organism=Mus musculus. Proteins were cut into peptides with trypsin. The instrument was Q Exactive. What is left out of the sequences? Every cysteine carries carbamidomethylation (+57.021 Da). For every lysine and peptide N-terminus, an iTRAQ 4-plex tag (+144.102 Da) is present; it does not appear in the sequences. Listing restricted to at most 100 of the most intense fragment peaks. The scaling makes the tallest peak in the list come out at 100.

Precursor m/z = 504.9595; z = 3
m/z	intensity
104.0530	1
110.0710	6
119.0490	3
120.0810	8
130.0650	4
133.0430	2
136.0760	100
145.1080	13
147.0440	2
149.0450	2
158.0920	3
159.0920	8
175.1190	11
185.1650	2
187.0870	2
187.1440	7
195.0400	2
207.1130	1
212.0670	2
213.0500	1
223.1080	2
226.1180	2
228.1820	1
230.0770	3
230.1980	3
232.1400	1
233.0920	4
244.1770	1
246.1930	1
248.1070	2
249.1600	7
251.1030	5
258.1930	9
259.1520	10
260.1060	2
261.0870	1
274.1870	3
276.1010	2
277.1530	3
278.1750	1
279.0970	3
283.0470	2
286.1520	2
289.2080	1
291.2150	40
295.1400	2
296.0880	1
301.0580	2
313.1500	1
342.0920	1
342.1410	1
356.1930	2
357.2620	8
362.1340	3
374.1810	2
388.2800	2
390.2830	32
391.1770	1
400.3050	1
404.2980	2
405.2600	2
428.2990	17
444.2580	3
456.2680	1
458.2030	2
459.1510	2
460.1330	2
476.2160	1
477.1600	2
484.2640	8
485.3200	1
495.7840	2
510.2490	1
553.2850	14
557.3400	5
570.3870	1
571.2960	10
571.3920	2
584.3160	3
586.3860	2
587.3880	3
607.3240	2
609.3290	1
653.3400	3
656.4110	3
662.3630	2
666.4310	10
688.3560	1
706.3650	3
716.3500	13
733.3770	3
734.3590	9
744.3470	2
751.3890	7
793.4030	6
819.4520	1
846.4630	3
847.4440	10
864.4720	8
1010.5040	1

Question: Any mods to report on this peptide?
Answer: No modifications to list.

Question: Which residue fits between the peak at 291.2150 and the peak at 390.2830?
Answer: A residue mass of 99.0684, that of valine (V), matches the observed gap of 99.0680.

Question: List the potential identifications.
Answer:
1. NPQSYLYLVK: almost certain, 99%

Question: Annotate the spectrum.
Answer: 136.08 Y immonium, 145.11 intact tag, 223.11 SY-CO internal, 226.12 PQ internal, 233.09 SY-H2O internal, 249.16 YL-CO internal, 251.10 SY internal, 259.15 b1, 274.19 y1-NH3, 277.15 YL internal, 291.22 y1, 295.14 PQS-H2O internal, 313.15 PQS internal, 390.28 y2, 456.27 a3, 476.22 PQSY internal, 484.26 b3, 553.29 b4-H2O, 571.30 b4, 666.43 y4, 706.37 a5, 716.35 b5-H2O, 734.36 b5, 819.45 a6, 847.44 b6, 1010.50 b7

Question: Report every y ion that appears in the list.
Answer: y1, y2 and y4.

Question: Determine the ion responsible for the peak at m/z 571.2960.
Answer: At m/z 571.2960 the ion is b4, which denotes the first 4 residues (NPQS), charge 1+.

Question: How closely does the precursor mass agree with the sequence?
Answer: Theoretical m/z 504.9603; mass error -1.6 ppm.